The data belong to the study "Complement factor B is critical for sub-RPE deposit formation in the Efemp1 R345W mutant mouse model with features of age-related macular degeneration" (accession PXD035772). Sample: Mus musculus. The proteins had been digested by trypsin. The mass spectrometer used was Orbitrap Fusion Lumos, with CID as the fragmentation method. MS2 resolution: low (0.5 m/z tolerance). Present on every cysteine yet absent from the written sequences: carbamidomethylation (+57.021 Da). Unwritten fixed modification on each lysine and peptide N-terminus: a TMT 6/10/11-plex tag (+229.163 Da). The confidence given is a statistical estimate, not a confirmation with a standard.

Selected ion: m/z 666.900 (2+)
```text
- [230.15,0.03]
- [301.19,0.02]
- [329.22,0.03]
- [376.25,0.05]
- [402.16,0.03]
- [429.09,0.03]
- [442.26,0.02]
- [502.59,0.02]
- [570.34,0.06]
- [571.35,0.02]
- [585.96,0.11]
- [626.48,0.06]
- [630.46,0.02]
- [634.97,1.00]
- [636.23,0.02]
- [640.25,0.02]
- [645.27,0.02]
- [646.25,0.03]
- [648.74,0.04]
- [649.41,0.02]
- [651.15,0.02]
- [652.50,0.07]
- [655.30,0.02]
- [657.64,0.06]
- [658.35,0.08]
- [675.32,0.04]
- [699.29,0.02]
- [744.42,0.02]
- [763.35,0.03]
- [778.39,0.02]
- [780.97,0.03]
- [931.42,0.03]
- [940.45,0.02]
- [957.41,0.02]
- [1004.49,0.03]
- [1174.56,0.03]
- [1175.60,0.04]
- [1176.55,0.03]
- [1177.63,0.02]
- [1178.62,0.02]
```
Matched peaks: {"301.19": "a(1)", "329.22": "b(1)", "376.25": "y(1)", "442.26": "b(2)", "570.34": "y(3)", "744.42": "y(5)", "763.35": "b(5)", "940.45": "b(7)-NH3", "957.41": "b(7)", "1004.49": "y(7)"}
ID: VLM(+15.99)SSPPK
Reliability: 99%
Chemical formula: C54[13C]8H107N11[15N]2O16S; Matched intensity: 13%; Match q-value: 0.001; Organism: Mus musculus; Measured neutral mass: 1331.785 Da; Stretches of unproven order: none